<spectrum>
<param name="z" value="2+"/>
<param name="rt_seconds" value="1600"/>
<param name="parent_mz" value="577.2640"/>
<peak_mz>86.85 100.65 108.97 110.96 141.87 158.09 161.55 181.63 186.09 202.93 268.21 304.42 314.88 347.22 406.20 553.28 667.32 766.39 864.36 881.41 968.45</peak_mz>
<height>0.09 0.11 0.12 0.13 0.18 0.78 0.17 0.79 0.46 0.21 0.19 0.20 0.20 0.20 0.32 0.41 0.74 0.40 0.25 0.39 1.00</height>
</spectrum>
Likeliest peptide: NASDVNFSSGR
Reliability: firm, 99%
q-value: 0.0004
Measured neutral mass: 1152.513 Da
Peptide ends: one end was not made by the enzyme
Assignments:
m/z 968.45: y9
m/z 158.09: a2
m/z 667.32: y6
m/z 186.09: b2
m/z 553.28: y5
m/z 766.39: y7
m/z 881.41: y8
m/z 406.20: y4

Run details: Material from Arabidopsis thaliana was analysed. Experimental condition: genotype: DCS2 overexpression (YFP tag); treatment: immunoprecipitation bait DCS2 (YFP tag). Enzyme: trypsin. Instrument = Orbitrap Fusion; fragmentation = HCD.